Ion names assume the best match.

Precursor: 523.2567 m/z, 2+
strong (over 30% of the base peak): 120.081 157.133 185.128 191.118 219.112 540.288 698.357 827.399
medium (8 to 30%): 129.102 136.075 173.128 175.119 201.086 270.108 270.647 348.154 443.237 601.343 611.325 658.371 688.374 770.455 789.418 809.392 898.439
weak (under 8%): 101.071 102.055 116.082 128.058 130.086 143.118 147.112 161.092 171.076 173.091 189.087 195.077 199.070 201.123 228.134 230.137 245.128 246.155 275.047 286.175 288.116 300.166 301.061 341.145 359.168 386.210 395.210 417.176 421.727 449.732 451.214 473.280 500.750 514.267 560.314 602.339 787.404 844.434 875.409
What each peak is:
ion	m/z
imm E	102.055
imm F	120.081
internal-AE-CO	173.091
y1	175.119
a2	191.118
internal-AE	201.086
b2	219.112
internal-AES-H2O	270.108
y6 2+	270.647
internal-AES	288.116
b3	348.154
y4	386.210
b4-H2O	417.176
y5	443.237
y6	540.288
y7	611.325
y8	698.357
y9-H2O	809.392
y9	827.399
y10	898.439
Ranked matches: {"FAESAPGGGPR": "99%"}
Formula: C45H68N14O15; Mass error: -0.0 ppm; Backbone bonds with an ion: 8 of 10; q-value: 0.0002; Species: Marchantia polymorpha; Measured neutral mass: 1044.499 Da; Residues the ladder does not order: G8-P10

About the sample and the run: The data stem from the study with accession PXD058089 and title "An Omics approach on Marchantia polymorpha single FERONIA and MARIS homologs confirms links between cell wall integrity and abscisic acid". Origin (species): Marchantia polymorpha. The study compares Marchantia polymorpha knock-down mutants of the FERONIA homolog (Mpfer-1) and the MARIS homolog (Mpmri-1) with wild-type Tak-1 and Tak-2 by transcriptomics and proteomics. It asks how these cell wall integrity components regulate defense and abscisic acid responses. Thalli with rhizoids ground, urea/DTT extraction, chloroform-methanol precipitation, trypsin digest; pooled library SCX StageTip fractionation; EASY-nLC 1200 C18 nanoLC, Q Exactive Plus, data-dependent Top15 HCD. The sample: run type: fraction series; material: thallus with rhizoids; pooled conditions: Tak-1, Tak-2, Mpfer-1, Mpmri-1; extract: strong cation exchange fractionation; fraction: SCX fraction 6. The peptides result from digestion with trypsin. For these measurements the instrument was Q Exactive Plus and fragmentation was done by HCD.